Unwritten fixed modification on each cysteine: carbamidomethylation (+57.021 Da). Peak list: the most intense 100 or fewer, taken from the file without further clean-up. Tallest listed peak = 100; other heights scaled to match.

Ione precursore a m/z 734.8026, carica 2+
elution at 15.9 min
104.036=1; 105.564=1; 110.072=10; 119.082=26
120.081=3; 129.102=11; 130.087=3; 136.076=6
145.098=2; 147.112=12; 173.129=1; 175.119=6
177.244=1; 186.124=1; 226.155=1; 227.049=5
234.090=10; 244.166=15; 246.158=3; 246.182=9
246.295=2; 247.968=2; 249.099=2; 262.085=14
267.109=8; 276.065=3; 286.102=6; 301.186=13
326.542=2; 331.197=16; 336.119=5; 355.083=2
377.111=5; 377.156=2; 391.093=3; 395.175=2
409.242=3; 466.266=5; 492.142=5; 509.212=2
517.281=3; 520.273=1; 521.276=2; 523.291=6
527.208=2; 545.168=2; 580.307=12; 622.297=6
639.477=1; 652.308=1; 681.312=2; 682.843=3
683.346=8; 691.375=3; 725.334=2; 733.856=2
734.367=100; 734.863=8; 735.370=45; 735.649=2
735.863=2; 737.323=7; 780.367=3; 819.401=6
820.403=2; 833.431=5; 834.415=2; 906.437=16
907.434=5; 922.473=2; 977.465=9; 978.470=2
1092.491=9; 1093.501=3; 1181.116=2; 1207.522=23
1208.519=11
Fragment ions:
y1+ 147.112
y2+ 244.166
y3+ 331.197
y4+ 517.281
y7+ 819.401
y8+ 906.437
y9+ 977.465
y10+ 1092.491
y11+ 1207.522
b2+ 262.085
b3+ 377.111
b4+ 492.142
y1-H2O+ 129.102
y1-NH3+ 130.087
y2-H2O+ 226.155
b5-H2O+ 545.168
a2+ 234.090
int. CD 276.065
int. CDD 391.093
y7+ M+1 820.403
y8+ M+1 907.434
y9+ M+1 978.470
y10+ M+1 1093.501
y11+ M+1 1208.519
Best hit: TCDDASSNTWSPK, probability 99%
PTMs: only the fixed ones; Chemical formula: C59H89N17O25S; Bond coverage: 9 of 12; Taxon: Homo sapiens; Residues whose order the peaks leave open: T1-C2, S7-T9

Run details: The material is from Homo sapiens. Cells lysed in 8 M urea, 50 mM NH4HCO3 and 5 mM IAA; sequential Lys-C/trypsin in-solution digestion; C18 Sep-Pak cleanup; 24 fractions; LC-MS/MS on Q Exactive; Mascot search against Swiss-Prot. Experimental condition: run type: fraction series; strain: Hep3B; material: cells; health: hepatocellular carcinoma; method: Q Exactive, data-dependent LC-MS/MS; fraction: fraction 18. The data were collected using HCD fragmentation.